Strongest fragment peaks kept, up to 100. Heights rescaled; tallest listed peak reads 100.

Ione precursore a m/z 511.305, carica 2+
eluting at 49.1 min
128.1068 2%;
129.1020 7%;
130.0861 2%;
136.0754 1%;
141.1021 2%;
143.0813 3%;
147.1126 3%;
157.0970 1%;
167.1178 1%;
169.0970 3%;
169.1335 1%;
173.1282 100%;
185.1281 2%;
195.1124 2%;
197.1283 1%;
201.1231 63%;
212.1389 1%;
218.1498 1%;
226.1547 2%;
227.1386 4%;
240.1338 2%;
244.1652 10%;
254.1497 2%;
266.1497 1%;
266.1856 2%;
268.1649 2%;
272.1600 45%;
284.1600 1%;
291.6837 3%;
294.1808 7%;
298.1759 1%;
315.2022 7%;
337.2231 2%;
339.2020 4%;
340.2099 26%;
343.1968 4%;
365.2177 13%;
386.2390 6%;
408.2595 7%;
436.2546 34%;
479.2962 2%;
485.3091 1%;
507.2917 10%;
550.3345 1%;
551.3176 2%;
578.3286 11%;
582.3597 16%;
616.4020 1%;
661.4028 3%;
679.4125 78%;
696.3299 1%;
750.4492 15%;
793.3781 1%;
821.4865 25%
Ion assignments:
147.1126  y1+ +K
244.1652  y2+ +P
315.2022  y3+ +A
386.2390  y4+ +A
485.3091  y5+ +V
582.3597  y6+ +P
291.6837  y6++
679.4125  y7+ +P
340.2099  y7++
750.4492  y8+ +A
821.4865  y9+ +A
201.1231  b2+ +SL
272.1600  b3+ +A
343.1968  b4+ +A
129.1020  y1-H2O+
130.0861  y1-NH3+
226.1547  y2-H2O+
227.1386  y2-NH3+
298.1759  y3-NH3+
254.1497  b3-H2O+
173.1282  a2+
141.1021  AP-CO internal
143.0813  AA internal
167.1178  PP-CO internal
169.0970  AP internal
169.1335  PV-CO internal
185.1281  LA internal
195.1124  PP internal
197.1283  PV internal
240.1338  AAP internal
266.1497  APP internal
268.1649  PVA internal
294.1808  PPV internal
339.2020  PVAA internal
365.2177  APPV internal
436.2546  PPVAA internal
Match: SLAAPPVAAPK [firm, 99%]
Elemental formula: C47H80N12O13
Share of listed intensity explained: 90%
Bonds covered: 9 of 10
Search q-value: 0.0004
Neutral mass: 1020.595 Da
Residues the ladder does not order: S1-L2

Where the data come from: Species: Marchantia polymorpha. Protein cleavage by trypsin. The fragmentation method was HCD, and the measurements were made on Orbitrap Exploris 480.